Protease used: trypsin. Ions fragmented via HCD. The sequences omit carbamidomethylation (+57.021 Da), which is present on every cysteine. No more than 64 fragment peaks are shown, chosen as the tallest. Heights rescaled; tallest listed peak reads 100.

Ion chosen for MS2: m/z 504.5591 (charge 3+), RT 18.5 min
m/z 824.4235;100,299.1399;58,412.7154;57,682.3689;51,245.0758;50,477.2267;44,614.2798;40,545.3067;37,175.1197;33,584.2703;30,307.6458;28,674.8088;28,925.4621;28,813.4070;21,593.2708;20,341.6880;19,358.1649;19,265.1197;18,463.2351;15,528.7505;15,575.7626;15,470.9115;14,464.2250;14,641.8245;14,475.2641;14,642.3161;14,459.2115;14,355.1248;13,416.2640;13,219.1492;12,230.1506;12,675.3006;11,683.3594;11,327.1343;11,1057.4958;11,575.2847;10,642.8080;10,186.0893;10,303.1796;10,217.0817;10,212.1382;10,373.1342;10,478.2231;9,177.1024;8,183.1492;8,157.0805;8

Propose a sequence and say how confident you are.
YYEENMHEIQR (confidence 0.99)

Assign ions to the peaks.
175.1197: y1; 303.1796: y2; 416.2640: y3; 545.3067: y4; 682.3689: y5; 341.6880: y5++; 813.4070: y6; 464.2250: y7++; 528.7505: y8++; 593.2708: y9++; 674.8088: y10++; 327.1343: b2; 584.2703: y9-H2O++; 299.1399: a2; 355.1248: int(EEN-H2O); 373.1342: int(EEN)